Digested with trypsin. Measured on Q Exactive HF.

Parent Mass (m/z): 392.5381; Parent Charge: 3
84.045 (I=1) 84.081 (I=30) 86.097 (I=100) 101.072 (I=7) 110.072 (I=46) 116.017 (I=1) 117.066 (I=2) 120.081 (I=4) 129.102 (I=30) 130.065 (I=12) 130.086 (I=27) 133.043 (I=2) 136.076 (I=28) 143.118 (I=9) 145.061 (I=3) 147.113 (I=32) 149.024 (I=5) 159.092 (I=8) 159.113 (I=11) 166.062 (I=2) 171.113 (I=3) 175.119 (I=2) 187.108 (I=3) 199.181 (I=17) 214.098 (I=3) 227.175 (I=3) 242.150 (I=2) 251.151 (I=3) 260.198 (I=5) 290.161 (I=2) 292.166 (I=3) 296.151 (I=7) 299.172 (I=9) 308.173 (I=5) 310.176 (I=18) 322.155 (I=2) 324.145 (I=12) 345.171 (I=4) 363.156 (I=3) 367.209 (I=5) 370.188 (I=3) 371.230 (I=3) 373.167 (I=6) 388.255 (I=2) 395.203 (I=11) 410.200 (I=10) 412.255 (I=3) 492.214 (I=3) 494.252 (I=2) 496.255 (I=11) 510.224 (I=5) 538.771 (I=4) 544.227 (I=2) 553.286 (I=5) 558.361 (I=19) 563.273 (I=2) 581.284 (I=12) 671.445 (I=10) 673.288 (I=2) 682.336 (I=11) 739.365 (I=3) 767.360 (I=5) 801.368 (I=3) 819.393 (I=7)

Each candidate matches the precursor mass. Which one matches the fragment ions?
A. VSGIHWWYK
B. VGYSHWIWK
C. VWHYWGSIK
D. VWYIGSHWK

A

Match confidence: very strong
Fragment matches:
y1: 147.113
y2: 310.176
y3: 496.255
y4: 682.336
y5: 819.393
y5^2: 410.200
y8^2: 538.771
b2: 187.108
y1-H2O: 129.102
y1-NH3: 130.086
y2-H2O: 292.166
a2: 159.113
internal-SG-CO: 117.066
internal-GI-CO: 143.118
internal-SG: 145.061
internal-GI: 171.113
internal-IH: 251.151
internal-HW-CO: 296.151
internal-GIH: 308.173
internal-HW: 324.145
internal-WW-CO: 345.171
internal-WW: 373.167
internal-SGIH: 395.203
internal-GIHW: 494.252
internal-HWW: 510.224
internal-HWWY: 673.288
imm K-NH3: 84.081
imm L/I: 86.097
imm H: 110.072
imm Y: 136.076
imm W: 159.092